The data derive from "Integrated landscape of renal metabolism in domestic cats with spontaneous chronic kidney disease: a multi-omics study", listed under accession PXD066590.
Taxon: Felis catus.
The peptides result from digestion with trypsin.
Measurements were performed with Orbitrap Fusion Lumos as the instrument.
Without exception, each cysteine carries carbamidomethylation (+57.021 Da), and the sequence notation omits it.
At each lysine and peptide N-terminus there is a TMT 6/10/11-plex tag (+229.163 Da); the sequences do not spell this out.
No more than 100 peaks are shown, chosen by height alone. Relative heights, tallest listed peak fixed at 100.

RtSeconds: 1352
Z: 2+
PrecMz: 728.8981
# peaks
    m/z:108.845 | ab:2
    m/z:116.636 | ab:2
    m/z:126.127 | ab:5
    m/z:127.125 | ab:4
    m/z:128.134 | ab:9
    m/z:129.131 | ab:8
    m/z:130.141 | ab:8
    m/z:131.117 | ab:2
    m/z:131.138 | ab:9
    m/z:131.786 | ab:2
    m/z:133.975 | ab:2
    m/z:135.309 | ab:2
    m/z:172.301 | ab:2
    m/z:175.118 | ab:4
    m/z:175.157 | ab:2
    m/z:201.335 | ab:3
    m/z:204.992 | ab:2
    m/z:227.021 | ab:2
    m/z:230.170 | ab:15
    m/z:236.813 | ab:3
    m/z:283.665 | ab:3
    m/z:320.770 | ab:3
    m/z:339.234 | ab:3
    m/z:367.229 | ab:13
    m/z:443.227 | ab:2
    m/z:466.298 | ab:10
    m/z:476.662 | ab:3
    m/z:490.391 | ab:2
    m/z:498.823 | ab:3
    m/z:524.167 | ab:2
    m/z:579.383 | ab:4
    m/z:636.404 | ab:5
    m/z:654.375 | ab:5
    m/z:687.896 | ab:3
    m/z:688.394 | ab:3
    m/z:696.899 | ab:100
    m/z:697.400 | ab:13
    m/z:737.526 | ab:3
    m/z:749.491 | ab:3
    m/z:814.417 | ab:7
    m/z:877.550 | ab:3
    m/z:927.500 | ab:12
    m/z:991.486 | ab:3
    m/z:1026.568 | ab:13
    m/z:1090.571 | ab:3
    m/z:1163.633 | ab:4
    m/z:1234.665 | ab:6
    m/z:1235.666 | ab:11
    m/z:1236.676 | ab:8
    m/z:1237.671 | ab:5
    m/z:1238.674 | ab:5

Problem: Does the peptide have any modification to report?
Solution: Yes. Present: oxidation on M7.

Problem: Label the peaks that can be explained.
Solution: reporter ion (126.127); reporter ion (127.125); reporter ion (128.134); reporter ion (129.131); reporter ion (130.141); reporter ion (131.138); y1 (175.118); whole tag (230.170); a1 (339.234); b1 (367.229); b2 (466.298); b3 (579.383); b4 (636.404); p-64^2+ (696.899); p-64^2+ isotope (697.400); b5 (749.491); y8-64 (814.417); b6 (877.550); y9-64 (927.500); y9 (991.486); y10-64 (1026.568); y10 (1090.571)

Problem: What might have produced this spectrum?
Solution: HVIGLQM[Oxidation]GSNR (prob. 99%)